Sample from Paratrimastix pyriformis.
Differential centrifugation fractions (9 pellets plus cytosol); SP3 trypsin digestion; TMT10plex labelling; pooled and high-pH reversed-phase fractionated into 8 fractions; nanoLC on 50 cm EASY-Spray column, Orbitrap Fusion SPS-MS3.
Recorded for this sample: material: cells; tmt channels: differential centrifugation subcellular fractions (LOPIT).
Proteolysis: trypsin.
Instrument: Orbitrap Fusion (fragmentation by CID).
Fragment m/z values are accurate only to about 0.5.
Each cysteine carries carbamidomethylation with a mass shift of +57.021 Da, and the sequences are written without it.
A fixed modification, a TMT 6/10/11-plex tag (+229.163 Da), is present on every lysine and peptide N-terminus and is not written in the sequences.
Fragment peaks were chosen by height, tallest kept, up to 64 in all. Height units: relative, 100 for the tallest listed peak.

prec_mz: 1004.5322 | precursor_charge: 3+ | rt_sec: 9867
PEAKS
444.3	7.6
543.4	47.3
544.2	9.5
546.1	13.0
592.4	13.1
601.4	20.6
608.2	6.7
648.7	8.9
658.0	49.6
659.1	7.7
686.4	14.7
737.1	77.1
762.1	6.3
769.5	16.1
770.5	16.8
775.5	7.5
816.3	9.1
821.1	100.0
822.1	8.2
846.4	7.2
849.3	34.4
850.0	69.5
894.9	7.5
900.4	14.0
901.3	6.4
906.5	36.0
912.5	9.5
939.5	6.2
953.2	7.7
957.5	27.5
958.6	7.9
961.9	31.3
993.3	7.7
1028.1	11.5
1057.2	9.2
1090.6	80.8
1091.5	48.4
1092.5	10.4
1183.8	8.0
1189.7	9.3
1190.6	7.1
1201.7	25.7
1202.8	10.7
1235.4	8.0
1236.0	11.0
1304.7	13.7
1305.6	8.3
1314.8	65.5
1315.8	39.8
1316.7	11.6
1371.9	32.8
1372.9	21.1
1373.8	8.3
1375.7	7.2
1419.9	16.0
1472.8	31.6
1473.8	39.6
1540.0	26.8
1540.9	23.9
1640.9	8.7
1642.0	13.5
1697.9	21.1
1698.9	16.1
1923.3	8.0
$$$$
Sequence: TLVPEMGPFLGPAPADVPFAQETELR (confidence 0.99)
Elemental formula: C135[13C]4H216N31[15N]O40S | Calculated mass: 3010.5677 Da | Mass error: +2.4 ppm | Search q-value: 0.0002 | Source protein: Uncharacterized protein (PAPYR_4673, A0ABQ8UJH8) | Location: 558-583 | Residues whose order the peaks leave open: T1-L2, P4-E5, M6-G7, P8-F9, P12-A13, P18-F19, Q21-R26
Matched peaks: 775.5 [y6], 846.4 [y7], 1090.6 [y9], 546.1 [y9²⁺], 1189.7 [y10], 1304.7 [y11], 1375.7 [y12], 1472.8 [y13], 737.1 [y13²⁺], 1640.9 [y15], 821.1 [y15²⁺], 1697.9 [y16], 849.3 [y16²⁺], 1028.1 [y19²⁺], 1235.4 [y23²⁺], 444.3 [b2], 543.4 [b3], 769.5 [b5], 957.5 [b7], 1201.7 [b9], 601.4 [b9²⁺], 1314.8 [b10], 658.0 [b10²⁺], 1371.9 [b11], 1540.0 [b13], 770.5 [b13²⁺], 961.9 [b17²⁺], 939.5 [b7-H2O], 544.2 [b3 M+1], 958.6 [b7 M+1], 1091.5 [y9 M+1], 1190.6 [y10 M+1], 1202.8 [b9 M+1], 1305.6 [y11 M+1], 1315.8 [b10 M+1], 1372.9 [b11 M+1], 1540.9 [b13 M+1], 1698.9 [y16 M+1]